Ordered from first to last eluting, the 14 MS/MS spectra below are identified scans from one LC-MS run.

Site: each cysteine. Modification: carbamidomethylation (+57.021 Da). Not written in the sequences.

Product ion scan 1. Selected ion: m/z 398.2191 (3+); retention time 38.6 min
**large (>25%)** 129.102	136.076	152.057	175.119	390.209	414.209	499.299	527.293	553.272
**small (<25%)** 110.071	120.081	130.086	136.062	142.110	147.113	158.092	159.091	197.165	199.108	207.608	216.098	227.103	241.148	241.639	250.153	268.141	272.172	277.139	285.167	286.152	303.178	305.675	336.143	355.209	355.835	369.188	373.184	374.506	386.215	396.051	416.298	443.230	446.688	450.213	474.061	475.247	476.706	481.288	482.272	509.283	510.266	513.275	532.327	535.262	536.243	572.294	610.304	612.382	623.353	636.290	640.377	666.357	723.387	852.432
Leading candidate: QREIIYSQR
Est. probability: 0.99
Error: -0.5 ppm
Matched intensity: 65%
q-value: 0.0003
Assignments:
553.272: y4
527.293: b4
136.076: Y immonium
390.209: y3
414.209: b3
499.299: a4
175.119: y1
640.377: b5
386.215: a3
612.382: a5
666.357: y5
535.262: y4-18
303.178: y2
286.152: y2-17
510.266: b4-17
268.141: b2-17
509.283: b4-18
373.184: y3-17
285.167: b2
216.098: internal SQ
158.092: y1-17
536.243: y4-17
207.608: b3^2+
277.139: y4^2+
623.353: b5-17

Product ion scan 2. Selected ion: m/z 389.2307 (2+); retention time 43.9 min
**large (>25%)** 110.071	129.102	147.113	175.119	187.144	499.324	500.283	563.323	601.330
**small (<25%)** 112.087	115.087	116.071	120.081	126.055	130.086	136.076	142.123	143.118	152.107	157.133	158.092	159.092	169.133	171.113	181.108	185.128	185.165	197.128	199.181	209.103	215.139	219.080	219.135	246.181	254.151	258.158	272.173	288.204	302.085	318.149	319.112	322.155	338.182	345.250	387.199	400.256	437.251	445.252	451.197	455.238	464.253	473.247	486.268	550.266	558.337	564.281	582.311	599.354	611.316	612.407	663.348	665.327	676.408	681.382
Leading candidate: TLAM[+15.9949]VVK
Est. probability: 0.99
Error: +0.3 ppm
Matched intensity: 35%
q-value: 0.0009
Assignments:
187.144: a2
129.102: y1-18
563.323: y5
499.324: y5-64
147.113: y1
215.139: b2
130.086: y1-17
318.149: internal AM[+15.9949]V
246.181: y2
197.128: b2-18
612.407: y6-64
676.408: y6
345.250: y3

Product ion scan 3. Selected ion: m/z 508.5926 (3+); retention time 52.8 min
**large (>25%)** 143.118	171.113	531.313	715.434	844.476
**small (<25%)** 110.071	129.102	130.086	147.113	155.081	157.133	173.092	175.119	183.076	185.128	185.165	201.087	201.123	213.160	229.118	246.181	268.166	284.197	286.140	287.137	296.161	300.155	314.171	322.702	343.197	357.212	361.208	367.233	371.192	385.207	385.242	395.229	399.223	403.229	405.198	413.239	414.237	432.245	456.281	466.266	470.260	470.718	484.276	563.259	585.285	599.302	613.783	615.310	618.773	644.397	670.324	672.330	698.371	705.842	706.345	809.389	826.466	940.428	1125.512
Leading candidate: IALTGQMHGPDLDR
Est. probability: 0.90
Error: -0.2 ppm
Matched intensity: 11%
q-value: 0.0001
Assignments:
157.133: a2
185.128: b2
672.330: y6
809.389: y7
613.783: y11^2+
175.119: y1
940.428: y8
670.324: y12^2+
403.229: y3
405.198: y7^2+
110.071: H immonium
615.310: y5
563.259: y10^2+
456.281: b5
706.345: y13^2+ M+1
1125.512: y10
705.842: y13^2+
470.718: y8^2+
Another precursor seems to contribute: AVEAIVADVK (2+, m/z 507.80): y1 147.113, b2 171.113, y2 246.181, b3 300.155, y3 361.208, b4 371.192, y4 432.245, b5 484.276, y5 531.313, y6 644.397, y7 715.434, y8 844.476

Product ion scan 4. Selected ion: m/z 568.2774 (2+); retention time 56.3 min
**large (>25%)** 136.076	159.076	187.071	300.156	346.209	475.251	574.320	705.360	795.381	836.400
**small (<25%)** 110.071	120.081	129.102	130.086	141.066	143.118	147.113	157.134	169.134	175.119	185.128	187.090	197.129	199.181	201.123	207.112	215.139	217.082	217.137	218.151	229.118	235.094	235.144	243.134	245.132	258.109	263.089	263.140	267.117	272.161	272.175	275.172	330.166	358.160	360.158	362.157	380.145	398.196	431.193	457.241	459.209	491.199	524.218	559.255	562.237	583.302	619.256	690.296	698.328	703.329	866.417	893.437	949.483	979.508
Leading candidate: DAIMMVEAGAK
Est. probability: 0.99
Error: -0.9 ppm
Matched intensity: 67%
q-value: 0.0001
Assignments:
836.400: y8
705.360: y7
300.156: b3
187.071: b2
574.320: y6
346.209: y4
159.076: a2
475.251: y5
275.172: y3
217.137: internal IM-28
129.102: y1-18
147.113: y1
263.089: internal MM
949.483: y9
272.161: a3
431.193: b4
457.241: y5-18
229.118: internal VE
360.158: internal MVE
245.132: internal IM
218.151: y2
235.094: internal MM-28
130.086: y1-17
201.123: y2-17
362.157: internal MMV
491.199: internal MMVE
185.128: internal AI
258.109: internal EAG
157.134: internal AI-28
562.237: b5

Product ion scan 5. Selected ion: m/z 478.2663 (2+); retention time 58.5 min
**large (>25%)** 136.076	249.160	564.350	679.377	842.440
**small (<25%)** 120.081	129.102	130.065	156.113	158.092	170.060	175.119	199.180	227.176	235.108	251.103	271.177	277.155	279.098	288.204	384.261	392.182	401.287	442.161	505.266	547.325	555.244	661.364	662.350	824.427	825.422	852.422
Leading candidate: LYDYLIR
Est. probability: 0.99
Error: +0.6 ppm
Matched intensity: 96%
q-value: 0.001
Assignments:
679.377: y5
136.076: Y immonium
564.350: y4
249.160: a2
842.440: y6
175.119: y1
392.182: b3
279.098: internal YD
401.287: y3
271.177: y2-17
277.155: b2
442.161: internal YDY
251.103: internal YD-28
288.204: y2
662.350: y5-17
384.261: y3-17
158.092: y1-17
547.325: y4-17
661.364: y5-18
555.244: b4
199.180: internal LI-28
227.176: internal LI
825.422: y6-17
824.427: y6-18
505.266: internal DYLI

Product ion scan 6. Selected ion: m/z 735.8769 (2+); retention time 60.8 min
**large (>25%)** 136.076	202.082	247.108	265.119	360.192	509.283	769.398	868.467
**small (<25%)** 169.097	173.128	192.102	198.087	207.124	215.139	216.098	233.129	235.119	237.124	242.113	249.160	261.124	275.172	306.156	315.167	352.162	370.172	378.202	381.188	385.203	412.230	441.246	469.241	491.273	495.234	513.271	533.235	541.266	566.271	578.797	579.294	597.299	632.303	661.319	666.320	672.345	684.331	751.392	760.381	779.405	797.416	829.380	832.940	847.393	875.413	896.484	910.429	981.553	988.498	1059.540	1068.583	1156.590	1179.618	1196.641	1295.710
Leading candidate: SNIPALSEYVYSK
Est. probability: 0.90
Error: -0.7 ppm
Matched intensity: 15%
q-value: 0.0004
Assignments:
136.076: Y immonium
202.082: b2
1156.590: y10
1059.540: y9
875.413: y7
315.167: b3
988.498: y8
579.294: y10^2+ M+1
578.797: y10^2+
Another precursor seems to contribute: YTIYPGSQVQSIVPYPHAGK (3+, m/z 735.72): b2 265.119, y3 275.172, b3 378.202, y4 412.230, y5 509.283, b4 541.266, y6 672.345, y7 769.398, y8 868.467, b8 910.429, y9 981.553, y10 1068.583, y11 1196.641, y12 1295.710

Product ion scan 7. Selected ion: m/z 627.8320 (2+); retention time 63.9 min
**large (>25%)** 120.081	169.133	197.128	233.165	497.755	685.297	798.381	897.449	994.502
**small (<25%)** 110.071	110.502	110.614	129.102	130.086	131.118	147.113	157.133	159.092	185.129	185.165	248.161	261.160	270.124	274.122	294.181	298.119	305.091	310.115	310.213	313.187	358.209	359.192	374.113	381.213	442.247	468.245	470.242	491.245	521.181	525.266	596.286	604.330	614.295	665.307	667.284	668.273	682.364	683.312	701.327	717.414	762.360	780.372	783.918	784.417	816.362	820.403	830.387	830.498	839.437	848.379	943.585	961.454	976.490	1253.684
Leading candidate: FIPVLCGSSFK
Est. probability: 0.99
Error: +1.3 ppm
Matched intensity: 86%
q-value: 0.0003
Assignments:
798.381: y7
994.502: y9
233.165: a2
169.133: internal PV-28
120.081: F immonium
497.755: y9^2+
197.128: internal PV
685.297: y6
897.449: y8
525.266: y5
147.113: y1
310.213: internal IPV
261.160: b2
129.102: y1-18
381.213: y3
130.086: y1-17
468.245: y4
294.181: y2
976.490: y9-18
780.372: y7-18
470.242: internal PVLC
358.209: b3
274.122: internal LC
667.284: y6-18
614.295: internal PVLCGS
305.091: internal CGS
668.273: y6-17
Another precursor seems to contribute: ALQWQGDHLLILDQTK (3+, m/z 627.01): b2 185.129, y2 248.161, b3 313.187, y4 491.245, y5 604.330, y6 717.414, y7 830.498, y8 943.585

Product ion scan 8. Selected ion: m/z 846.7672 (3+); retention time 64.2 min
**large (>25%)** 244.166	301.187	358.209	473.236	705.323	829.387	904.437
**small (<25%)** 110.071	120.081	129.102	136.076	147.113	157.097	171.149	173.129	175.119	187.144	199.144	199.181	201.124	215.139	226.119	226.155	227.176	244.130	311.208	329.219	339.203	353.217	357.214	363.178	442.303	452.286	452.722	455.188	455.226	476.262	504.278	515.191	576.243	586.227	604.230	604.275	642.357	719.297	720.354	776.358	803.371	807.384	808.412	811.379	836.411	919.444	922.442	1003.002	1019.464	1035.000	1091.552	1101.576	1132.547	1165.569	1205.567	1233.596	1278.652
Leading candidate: GVSILPQHLGM[+15.9949]GVTLDPSTDELSR
Est. probability: 0.99
Error: +0.1 ppm
Matched intensity: 57%
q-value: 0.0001
Assignments:
358.209: y3-17
904.437: y8
129.102: a2
339.203: b4-18
244.130: b3
1019.464: y9
1233.596: y11
226.119: b3-18
1035.000: y19^2+
452.722: y8^2+
157.097: b2
357.214: b4
201.124: internal SI
504.278: y4
807.384: y7
1132.547: y10
175.119: y1
110.071: H immonium
173.129: internal SI-28
329.219: a4
1091.552: y20^2+
199.181: internal IL-28
476.262: internal LPQH
1003.002: y19-64^2+
363.178: internal PQH
720.354: y6
922.442: y17^2+
187.144: internal TL-28
452.286: b5-18
215.139: internal TL
227.176: internal IL

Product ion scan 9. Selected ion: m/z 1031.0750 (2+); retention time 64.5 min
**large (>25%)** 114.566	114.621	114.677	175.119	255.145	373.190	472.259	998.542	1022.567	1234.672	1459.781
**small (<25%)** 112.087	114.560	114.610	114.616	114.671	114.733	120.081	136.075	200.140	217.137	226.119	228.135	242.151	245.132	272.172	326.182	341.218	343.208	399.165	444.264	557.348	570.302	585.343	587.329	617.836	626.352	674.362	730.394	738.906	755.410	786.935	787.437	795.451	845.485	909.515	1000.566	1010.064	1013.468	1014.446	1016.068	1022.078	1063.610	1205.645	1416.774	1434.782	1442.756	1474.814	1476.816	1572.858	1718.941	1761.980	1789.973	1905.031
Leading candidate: MLQVLPQPRPNLSPFAPR
Est. probability: 0.99
Error: +0.1 ppm
Matched intensity: 65%
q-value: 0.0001
Assignments:
1459.781: y13-17
373.190: b3
472.259: b4
1022.567: prec-17^2+
255.145: y2-17
1234.672: y11-17
175.119: y1
998.542: y9
272.172: y2
585.343: b5
738.906: y13^2+
587.329: y5
1789.973: b16
217.137: a2
626.352: y11^2+
228.135: internal QV
444.264: a4
730.394: y13-17^2+
1022.078: prec-18^2+
1474.814: b13
1572.858: y14-17
1476.816: y13
245.132: b2
341.218: internal LQV
326.182: y3-17
787.437: y14-17^2+ M+1
795.451: y14^2+
226.119: internal PQ
1063.610: b9
200.140: internal QV-28
112.087: R-17 immonium
242.151: internal LQ
1761.980: a16
786.935: y14-17^2+
557.348: a5
570.302: y5-17
617.836: y11-17^2+
343.208: y3
674.362: y6
120.081: F immonium
1718.941: b15

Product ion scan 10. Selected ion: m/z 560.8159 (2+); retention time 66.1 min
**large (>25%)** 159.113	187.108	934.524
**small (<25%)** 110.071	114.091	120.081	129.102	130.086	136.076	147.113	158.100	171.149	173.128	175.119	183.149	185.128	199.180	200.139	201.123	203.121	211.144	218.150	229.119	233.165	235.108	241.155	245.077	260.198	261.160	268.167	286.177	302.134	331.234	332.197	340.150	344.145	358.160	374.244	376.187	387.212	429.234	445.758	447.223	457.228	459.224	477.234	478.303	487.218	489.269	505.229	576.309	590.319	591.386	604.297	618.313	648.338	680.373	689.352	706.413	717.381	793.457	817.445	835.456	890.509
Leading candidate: SVVEDLFLAK
Est. probability: 0.99
Error: -0.3 ppm
Matched intensity: 79%
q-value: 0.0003
Assignments:
159.113: a2
187.108: b2
934.524: y8
835.456: y7
706.413: y6
331.234: y3
201.123: y2-17
591.386: y5
120.081: F immonium
478.303: y4
229.119: internal VE
376.187: internal DLF
218.150: y2
344.145: internal VED
147.113: y1
358.160: internal EDL
129.102: y1-18
457.228: internal VEDL
505.229: internal EDLF
261.160: internal LF
286.177: b3
817.445: y7-18
130.086: y1-17
489.269: internal DLFL
200.139: y2-18
374.244: internal LFL
245.077: internal ED
233.165: internal LF-28
332.197: internal FLA
185.128: internal LA
340.150: internal EDL-18
268.167: b3-18

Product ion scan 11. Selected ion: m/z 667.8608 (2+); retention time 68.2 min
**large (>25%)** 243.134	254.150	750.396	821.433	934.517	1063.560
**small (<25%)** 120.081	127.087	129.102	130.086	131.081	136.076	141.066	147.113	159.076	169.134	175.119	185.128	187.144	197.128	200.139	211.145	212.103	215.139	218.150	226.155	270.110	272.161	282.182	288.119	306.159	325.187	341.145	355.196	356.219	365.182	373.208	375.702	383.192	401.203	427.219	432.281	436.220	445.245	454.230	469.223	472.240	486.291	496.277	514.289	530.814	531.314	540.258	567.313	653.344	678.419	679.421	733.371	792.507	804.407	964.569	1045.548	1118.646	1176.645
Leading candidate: GTIEIAPLAYMR
Est. probability: 0.99
Error: +0.5 ppm
Matched intensity: 84%
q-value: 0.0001
Assignments:
750.396: y6
821.433: y7
934.517: y8
1063.560: y9
254.150: b3-18
243.134: internal IE
401.203: b4
215.139: internal TI
383.192: b4-18
175.119: y1
187.144: internal TI-28
272.161: b3
375.702: y6^2+
733.371: y6-17
373.208: a4
540.258: y4
282.182: internal IAP
159.076: b2
469.223: y3
1045.548: y9-18
804.407: y7-17
356.219: internal IEI
653.344: y5
197.128: internal TI-18
131.081: a2
445.245: internal PLAY
1176.645: y10
185.128: internal IA
496.277: b5-18
211.145: internal PL
141.066: b2-18
486.291: a5
306.159: y2
567.313: b6-18
514.289: b5
136.076: Y immonium

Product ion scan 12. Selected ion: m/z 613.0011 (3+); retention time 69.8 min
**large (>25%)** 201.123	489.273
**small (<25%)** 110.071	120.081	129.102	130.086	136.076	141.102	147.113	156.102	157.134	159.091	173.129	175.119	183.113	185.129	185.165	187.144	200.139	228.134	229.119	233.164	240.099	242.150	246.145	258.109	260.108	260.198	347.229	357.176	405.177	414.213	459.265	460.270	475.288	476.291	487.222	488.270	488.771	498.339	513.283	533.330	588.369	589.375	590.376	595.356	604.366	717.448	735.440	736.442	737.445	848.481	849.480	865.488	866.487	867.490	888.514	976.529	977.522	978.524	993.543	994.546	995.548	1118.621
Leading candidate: MQTIGFIGTGNLASSVIK
Est. probability: 0.90
Error: -0.0 ppm
Matched intensity: 14%
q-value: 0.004
Assignments:
120.081: F immonium
147.113: y1
129.102: y1-18
130.086: y1-17
604.366: y6
260.198: y2
888.514: y9
260.108: b2
533.330: y5
717.448: y7

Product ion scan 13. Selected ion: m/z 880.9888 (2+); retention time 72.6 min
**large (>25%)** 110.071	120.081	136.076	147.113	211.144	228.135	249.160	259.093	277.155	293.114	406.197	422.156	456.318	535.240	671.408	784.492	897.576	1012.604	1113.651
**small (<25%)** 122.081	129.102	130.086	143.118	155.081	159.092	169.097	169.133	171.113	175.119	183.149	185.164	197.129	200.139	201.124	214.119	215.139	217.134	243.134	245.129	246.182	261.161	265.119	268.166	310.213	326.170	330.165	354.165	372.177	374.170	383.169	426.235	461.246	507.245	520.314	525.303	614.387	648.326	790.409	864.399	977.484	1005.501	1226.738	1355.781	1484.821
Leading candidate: IYEELTDLIGGTPLVK
Est. probability: 0.99
Error: +1.3 ppm
Matched intensity: 78%
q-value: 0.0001
Assignments:
456.318: y4
671.408: y7
136.076: Y immonium
249.160: a2
1113.651: y11
277.155: b2
784.492: y8
535.240: b4
422.156: internal YEE
1012.604: y10
228.135: internal IGG
211.144: internal PL
406.197: b3
293.114: internal YE
147.113: y1
897.576: y9
259.093: internal EE
129.102: y1-18
246.182: y2
1226.738: y12
372.177: internal EEL
310.213: internal PLV
197.129: internal LT-18
1355.781: y13
614.387: y6
183.149: internal PL-28
215.139: internal LT
864.399: b7
243.134: internal EL
1484.821: y14
130.086: y1-17
648.326: b5
171.113: internal IG
977.484: b8
354.165: internal EEL-18
330.165: internal LTD
143.118: internal IG-28
507.245: a4
265.119: internal YE-28

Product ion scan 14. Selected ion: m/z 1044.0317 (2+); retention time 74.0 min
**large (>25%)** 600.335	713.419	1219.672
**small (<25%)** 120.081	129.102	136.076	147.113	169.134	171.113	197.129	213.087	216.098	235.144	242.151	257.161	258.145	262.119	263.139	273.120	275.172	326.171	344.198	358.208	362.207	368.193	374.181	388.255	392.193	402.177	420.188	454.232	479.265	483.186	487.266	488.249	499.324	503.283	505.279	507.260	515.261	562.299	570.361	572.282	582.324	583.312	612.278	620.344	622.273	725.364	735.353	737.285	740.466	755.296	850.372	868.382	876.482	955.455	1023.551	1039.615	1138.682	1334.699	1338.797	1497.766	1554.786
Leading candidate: IGTGGFGYDPVFYLPDLQK
Est. probability: 0.99
Error: +3.7 ppm
Matched intensity: 78%
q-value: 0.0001
Assignments:
600.335: y5
1219.672: y10
713.419: y6
1023.551: y8
876.482: y7
868.382: b9
1334.699: y11
388.255: y3
454.232: internal PDLQ
120.081: F immonium
326.171: internal LPD
136.076: Y immonium
507.260: internal PVFY
1554.786: y13
515.261: b6-18
620.344: internal PVFYL
213.087: internal DP
735.353: b8-18
275.172: y2
258.145: y2-17
850.372: b9-18
572.282: b7-18
344.198: internal PVF
483.186: internal FGYD
171.113: b2
197.129: internal PV
257.161: y2-18
147.113: y1
273.120: internal GTGG
582.324: y5-18
262.119: internal GGF
503.283: y4
583.312: y5-17
169.134: internal PV-28
129.102: y1-18
368.193: b5-18
216.098: internal GTG
1497.766: y12
242.151: internal LQ

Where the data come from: Source organism: Dehalobacter restrictus. The proteins were cleaved with trypsin. Measured on Orbitrap Exploris 480 (HCD).